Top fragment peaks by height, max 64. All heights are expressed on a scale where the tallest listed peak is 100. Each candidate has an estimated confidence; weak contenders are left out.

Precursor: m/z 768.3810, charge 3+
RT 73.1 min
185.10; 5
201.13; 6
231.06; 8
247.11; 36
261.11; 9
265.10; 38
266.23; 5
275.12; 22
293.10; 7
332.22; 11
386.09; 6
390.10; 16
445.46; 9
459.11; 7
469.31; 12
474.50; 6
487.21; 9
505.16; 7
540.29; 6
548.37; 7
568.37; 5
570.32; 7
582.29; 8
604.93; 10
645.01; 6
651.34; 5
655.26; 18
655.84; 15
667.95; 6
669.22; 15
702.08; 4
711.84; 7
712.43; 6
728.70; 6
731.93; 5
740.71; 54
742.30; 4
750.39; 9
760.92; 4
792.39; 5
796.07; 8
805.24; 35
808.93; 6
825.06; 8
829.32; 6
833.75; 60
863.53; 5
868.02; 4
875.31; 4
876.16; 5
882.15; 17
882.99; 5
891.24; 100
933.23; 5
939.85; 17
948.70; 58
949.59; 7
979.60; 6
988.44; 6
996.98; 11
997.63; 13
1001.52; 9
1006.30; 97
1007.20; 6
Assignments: 261.11 = y2 | 332.22 = y3 | 445.46 = y4 | 582.29 = y5 | 792.39 = y7 | 655.26 = y11++ | 740.71 = y13++ | 833.75 = y15++ | 891.24 = y16++ | 1006.30 = y18++ | 293.10 = b2 | 882.15 = y16-H2O++ | 939.85 = y17-H2O++ | 996.98 = y18-H2O++ | 275.12 = b2-H2O | 390.10 = b3-H2O | 505.16 = b4-H2O | 265.10 = a2 | 604.93 = b11++ or y10++ | 805.24 = y14++ or b14++ | 948.70 = y8 or y17++
Peptide call: EYDDN[Deamidated]GEGITIFRPLHLANK (90%)
Formula: C102H155N27O34
Cleavages seen: 10 of 19
Protein match: Protein disulfide-isomerase A3 (Pdia3, P27773)
Location: 195-214
Taxon: Mus musculus
Order taken from the database: E1-Y2, G6-E7, G8-I9, T10-R13, P14-L15, N19-K20

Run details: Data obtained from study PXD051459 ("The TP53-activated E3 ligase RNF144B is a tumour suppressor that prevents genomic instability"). Material from Mus musculus was analysed. Recorded for this sample: material: oncogene-expressing (E1A, HRas G12V) mouse embryonic fibroblasts; genotype: Rnf144b knockdown (shRNA); medium: DMEM with 10% FBS. Digestion enzyme: trypsin. Setup: Orbitrap Eclipse, HCD. Fragment m/z values are accurate only to about 0.5.